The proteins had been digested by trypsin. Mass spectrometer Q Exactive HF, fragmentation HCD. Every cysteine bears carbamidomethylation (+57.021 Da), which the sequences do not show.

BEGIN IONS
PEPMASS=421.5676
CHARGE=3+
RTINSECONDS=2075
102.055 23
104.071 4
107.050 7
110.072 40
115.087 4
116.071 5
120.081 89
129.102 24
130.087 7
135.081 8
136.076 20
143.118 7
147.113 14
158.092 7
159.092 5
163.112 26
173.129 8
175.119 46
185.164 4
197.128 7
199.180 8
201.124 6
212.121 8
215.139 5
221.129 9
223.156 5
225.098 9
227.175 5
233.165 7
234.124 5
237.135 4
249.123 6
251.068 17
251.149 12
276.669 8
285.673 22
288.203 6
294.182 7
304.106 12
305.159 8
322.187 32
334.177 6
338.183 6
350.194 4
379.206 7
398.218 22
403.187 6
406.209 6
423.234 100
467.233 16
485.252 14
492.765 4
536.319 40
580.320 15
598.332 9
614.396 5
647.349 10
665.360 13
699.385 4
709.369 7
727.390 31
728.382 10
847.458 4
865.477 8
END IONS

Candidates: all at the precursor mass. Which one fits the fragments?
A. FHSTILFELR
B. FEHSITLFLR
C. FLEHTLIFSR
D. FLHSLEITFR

D

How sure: secure
Marked peaks: 102.055 (imm. E) | 110.072 (imm. H) | 120.081 (imm. F) | 158.092 (y1-17) | 173.129 (internal SL-28) | 175.119 (y1) | 197.128 (internal IT-18) | 201.124 (internal SL) | 212.121 (y3^2+) | 215.139 (internal IT) | 221.129 (internal TF-28) | 223.156 (internal LH-28) | 225.098 (internal HS) | 233.165 (a2) | 234.124 (b4-18^2+) | 249.123 (internal TF) | 251.149 (internal LH) | 305.159 (y2-17) | 322.187 (y2) | 338.183 (internal LHS) | 398.218 (b3) | 406.209 (y3-17) | 423.234 (y3) | 485.252 (b4) | 492.765 (y8-18^2+) | 536.319 (y4) | 580.320 (b5-18) | 598.332 (b5) | 647.349 (y5-18) | 665.360 (y5) | 709.369 (b6-18) | 847.458 (y7-18) | 865.477 (y7)